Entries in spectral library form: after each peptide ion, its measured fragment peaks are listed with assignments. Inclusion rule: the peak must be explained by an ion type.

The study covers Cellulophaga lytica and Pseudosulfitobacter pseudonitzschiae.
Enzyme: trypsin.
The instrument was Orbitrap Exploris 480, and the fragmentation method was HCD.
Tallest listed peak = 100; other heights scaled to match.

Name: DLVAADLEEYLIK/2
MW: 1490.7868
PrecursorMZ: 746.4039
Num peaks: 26
129.103 7 y1-H2O
130.087 4 y1-NH3
143.118 7 internal VA-CO
147.113 12 y1
171.113 12 internal VA
201.123 74 a2
229.118 100 b2
242.150 4 internal VAA
258.108 6 internal AAD
260.196 7 y2
328.188 43 b3
357.178 6 internal VAAD
373.280 8 y3
399.224 15 b4
442.265 4 a5
470.261 4 b5
487.205 4 internal DLEE
535.241 4 internal LEEY
536.344 13 y4
665.389 12 y5
794.432 21 y6
907.516 21 y7
1022.543 39 y8
1093.578 57 y9
1164.616 87 y10
1263.689 17 y11
Confidence: 99%

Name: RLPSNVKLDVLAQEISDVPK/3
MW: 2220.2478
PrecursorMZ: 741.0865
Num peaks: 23
129.102 73 y1-H2O
147.112 22 y1
215.139 68 internal EI-CO
243.134 19 internal EI
244.166 100 y2
270.192 18 b2
445.782 21 b8-H2O^2
454.786 41 b8^2
512.303 59 b9^2
561.834 22 b10^2
568.324 21 b5
618.380 18 b11^2
639.398 28 a6
667.390 70 b6
782.443 21 b14^2
787.415 19 y7
795.487 29 b7
915.484 31 y8
940.020 45 b17^2
986.516 68 y9
1023.594 21 b9
1099.602 36 y10
1313.705 17 y12
Confidence: 90%

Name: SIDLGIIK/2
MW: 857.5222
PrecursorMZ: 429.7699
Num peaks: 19
129.102 2 y1-H2O
130.086 2 y1-NH3
143.118 1 internal LG-CO
147.113 5 y1
171.113 1 internal LG
173.128 100 a2
201.123 14 b2
229.118 4 internal ID
242.185 2 y2-H2O
260.197 15 y2
284.197 3 internal LGI
286.140 17 internal DLG
316.151 5 b3
373.281 2 y3
399.224 16 internal IDLG
543.387 12 y5
640.404 1 y6-H2O
658.414 75 y6
771.501 2 y7
Confidence: 99%

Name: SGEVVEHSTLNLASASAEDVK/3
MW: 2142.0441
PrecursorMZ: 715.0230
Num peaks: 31
102.055 6 E immonium
145.061 8 b2
147.113 6 y1
159.077 6 internal AS
200.139 7 internal LN-CO
228.135 9 internal LN
246.182 14 y2
274.104 22 b3
361.209 6 y3
373.173 12 b4
403.147 5 internal SAED
472.241 5 b5
490.250 6 y4
568.275 9 b11-H2O^2
568.767 7 b11-NH3^2
577.279 26 b11^2
633.820 17 b12^2
648.320 37 y6
719.358 29 y7
738.343 5 b7
806.390 100 y8
859.415 8 y9-H2O
877.428 63 y9
908.412 11 b9-H2O
926.424 14 b9
990.509 9 y10
1021.498 11 b10-H2O
1039.507 19 b10
1104.551 6 y11
1153.549 48 b11
1266.630 6 b12
Confidence: 99%

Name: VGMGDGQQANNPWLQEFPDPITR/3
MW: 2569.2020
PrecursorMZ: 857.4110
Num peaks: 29
120.081 12 F immonium
159.091 7 W immonium
213.087 5 internal PD
242.150 8 internal LQ
256.145 20 internal PW-CO
258.109 11 internal QE
284.140 16 internal PW
349.695 14 y6^2
371.193 8 internal LQE
397.223 6 internal PWL
423.230 6 y7^2
486.304 100 y4
525.284 6 internal PWLQ
542.774 7 y9-H2O^2
601.334 6 y5
645.264 6 b7
654.325 7 internal PWLQE
698.384 81 y6
749.889 5 y12^2
844.359 8 b9
845.456 42 y7
958.403 8 b10
974.495 33 y8
1055.427 19 b11-NH3
1072.449 49 b11
1085.531 9 y9-NH3
1102.554 48 y9
1215.639 26 y10
1355.585 7 b13
Confidence: 99%